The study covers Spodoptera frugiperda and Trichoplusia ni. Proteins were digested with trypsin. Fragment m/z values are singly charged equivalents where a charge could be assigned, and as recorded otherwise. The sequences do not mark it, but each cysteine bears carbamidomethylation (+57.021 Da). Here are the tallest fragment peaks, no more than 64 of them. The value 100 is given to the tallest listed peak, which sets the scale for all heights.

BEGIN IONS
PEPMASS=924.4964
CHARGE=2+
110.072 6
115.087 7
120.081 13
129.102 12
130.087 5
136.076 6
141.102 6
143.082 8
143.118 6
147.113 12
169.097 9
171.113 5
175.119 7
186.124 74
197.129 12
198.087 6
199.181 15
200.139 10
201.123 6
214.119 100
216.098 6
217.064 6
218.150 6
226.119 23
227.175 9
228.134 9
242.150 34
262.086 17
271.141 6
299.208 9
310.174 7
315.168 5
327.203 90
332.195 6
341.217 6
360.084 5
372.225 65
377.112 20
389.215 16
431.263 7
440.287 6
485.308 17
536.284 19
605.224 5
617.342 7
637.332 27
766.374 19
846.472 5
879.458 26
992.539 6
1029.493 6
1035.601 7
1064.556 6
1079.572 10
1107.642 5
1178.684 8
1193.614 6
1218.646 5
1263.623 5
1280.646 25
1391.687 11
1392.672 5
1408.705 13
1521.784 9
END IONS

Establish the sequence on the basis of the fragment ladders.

The precursor appears at m/z 924.4964 with charge 2+; its neutral mass is 1846.978 Da.

Starting from water plus a proton (19.018), the y series reads from the C-terminus:
y1 147.113: +128.095 = K
y2 218.150: +71.037 = A
y3 332.195: +114.045 = N
y4 389.215: +57.020 = G
y5 536.284: +147.069 = F
y6 637.332: +101.048 = T
y7 766.374: +129.042 = E
y8 879.458: +113.084 = L/I
y9 992.539: +113.081 = L/I
y10 1079.572: +87.033 = S
y11 1193.614: +114.042 = N
y12 1280.646: +87.032 = S
y13 1408.705: +128.059 = Q
y14 1521.784: +113.079 = L/I
Step from the final y ion to the whole peptide (MH+): 326.20 = a stretch that the mass alone does not identify

b series, N-terminal end first, starting from the mass of a proton (1.007):
b2 214.119: +213.112 = a gap, perhaps G + R, or N + V
b3 327.203: +113.084 = L/I
b4 440.287: +113.084 = L/I

These singly charged ions give only part of the sequence: {213.112}LLQSNSLLETFGNAK. I and L are not distinguished.

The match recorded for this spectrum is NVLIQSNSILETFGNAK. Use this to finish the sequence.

213.112 Da is NV, whose residues add up to 213.111.
Whole peptide: calculated 1846.979 Da, measured 1846.978.

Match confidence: 0.99
Ion assignments:
147.113	y1
218.150	y2
332.195	y3
389.215	y4
536.284	y5
637.332	y6
766.374	y7
879.458	y8
992.539	y9
1079.572	y10
1193.614	y11
1280.646	y12
1408.705	y13
1521.784	y14
214.119	b2
327.203	b3
440.287	b4
129.102	y1-H2O
130.087	y1-NH3
200.139	y2-H2O
201.123	y2-NH3
315.168	y3-NH3
1263.623	y12-NH3
1391.687	y13-NH3
310.174	b3-NH3
186.124	a2
299.208	a3
198.087	int(QS-H2O)
199.181	int(LI-CO)
216.098	int(QS)
227.175	int(LI)
242.150	int(IQ)
120.081	imm(F)